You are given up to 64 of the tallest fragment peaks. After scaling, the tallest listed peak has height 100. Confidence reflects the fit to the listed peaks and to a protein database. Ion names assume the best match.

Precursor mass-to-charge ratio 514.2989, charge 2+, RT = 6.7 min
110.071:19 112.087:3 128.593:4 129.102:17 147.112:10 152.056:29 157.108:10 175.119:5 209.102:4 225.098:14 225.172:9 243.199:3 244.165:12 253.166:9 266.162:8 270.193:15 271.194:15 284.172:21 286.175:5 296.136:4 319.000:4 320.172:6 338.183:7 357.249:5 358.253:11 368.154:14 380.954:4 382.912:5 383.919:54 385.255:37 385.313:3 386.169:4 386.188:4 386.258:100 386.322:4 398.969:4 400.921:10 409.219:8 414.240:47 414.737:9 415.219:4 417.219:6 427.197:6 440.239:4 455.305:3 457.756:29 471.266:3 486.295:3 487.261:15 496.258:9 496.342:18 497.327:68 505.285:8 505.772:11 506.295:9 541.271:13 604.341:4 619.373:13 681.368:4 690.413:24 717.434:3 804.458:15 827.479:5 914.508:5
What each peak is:
147.112 → y1 +K
506.295 → y5
619.373 → y6 +I
690.413 → y7 +A
827.479 → y8 +H
414.240 → y8^2
914.508 → y9 +S
457.756 → y9^2
338.183 → b3 +ISH
409.219 → b4 +A
129.102 → y1-H2O
320.172 → b3-H2O
296.136 → SHA internal
110.071 → immonium H
Call: ISHAISSGKK
Probability: 99%
Not ruled out: n/a
Monoisotopic mass: 1026.5822 Da | Mass error: +1.0 ppm | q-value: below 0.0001 | Source protein: Uncharacterized protein (Amuc_1910, B2UNK8) | Residues: 270-279 | Species: Akkermansia muciniphila | Measured neutral mass: 1026.583 Da

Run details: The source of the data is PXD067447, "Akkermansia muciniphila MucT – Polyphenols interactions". The sample was taken from Akkermansia muciniphila ATCC BAA-835. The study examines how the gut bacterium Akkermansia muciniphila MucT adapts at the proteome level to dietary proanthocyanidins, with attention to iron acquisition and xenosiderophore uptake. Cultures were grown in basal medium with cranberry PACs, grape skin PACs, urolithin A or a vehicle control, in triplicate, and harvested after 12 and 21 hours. Recorded for this sample: strain: MucT (ATCC BAA-835); material: cells; medium: basal medium; treatment: vehicle control; time: 21 h. The digestion used trypsin. Fragment spectra were generated by HCD and measured on Orbitrap Exploris 480.